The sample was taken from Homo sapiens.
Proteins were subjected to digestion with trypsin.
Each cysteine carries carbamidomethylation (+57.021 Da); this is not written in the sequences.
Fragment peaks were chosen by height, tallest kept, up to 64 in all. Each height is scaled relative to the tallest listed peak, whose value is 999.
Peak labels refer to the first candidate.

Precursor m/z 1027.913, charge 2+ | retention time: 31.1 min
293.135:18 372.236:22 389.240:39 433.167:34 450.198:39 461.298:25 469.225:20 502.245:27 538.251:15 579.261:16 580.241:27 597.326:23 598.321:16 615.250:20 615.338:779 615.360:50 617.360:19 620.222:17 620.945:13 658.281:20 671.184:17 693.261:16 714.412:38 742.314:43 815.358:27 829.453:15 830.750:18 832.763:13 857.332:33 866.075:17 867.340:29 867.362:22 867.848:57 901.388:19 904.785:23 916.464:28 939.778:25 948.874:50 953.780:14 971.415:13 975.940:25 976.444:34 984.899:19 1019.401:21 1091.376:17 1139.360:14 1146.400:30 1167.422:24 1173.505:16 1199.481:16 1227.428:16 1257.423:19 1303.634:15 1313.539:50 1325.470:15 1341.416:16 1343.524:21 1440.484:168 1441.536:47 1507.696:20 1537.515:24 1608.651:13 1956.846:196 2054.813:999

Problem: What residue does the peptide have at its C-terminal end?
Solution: Residue: lysine (K).

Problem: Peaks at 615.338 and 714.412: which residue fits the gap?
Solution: Subtraction gives 99.074, which matches the residue mass of valine (V) (99.068).

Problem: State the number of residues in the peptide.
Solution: Its length is 17 residues.

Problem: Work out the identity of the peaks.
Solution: [(389.240, "y3 +ELK"), (615.338, "y5 +PE"), (714.412, "y6 +V"), (916.464, "y8 +SD"), (1313.539, "y11 +DS[Phospho]D"), (867.340, "y14^2 +QEY"), (948.874, "y15^2 +Y"), (450.198, "b4"), (742.314, "b6 +EY"), (857.332, "b7 +D"), (1139.360, "b9 +S[Phospho]D"), (1341.416, "b11 +SD"), (1440.484, "b12 +V"), (1537.515, "b13 +P"), (597.326, "y5-18"), (433.167, "b4-17"), (1019.401, "precursor-17^2"), (2054.813, "precursor"), (867.848, "y14^2 M+1")]

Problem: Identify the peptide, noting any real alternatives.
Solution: SAYQEYDS[Phospho]DSDVPEELK
Est. probability: 98%

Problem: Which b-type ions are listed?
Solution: b4, b6, b7, b9, b11, b12 and b13.

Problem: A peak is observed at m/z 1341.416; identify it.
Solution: The peak at m/z 1341.416 belongs to b11, i.e. the first 11 residues (SAYQEYDSDSD), charge 1+.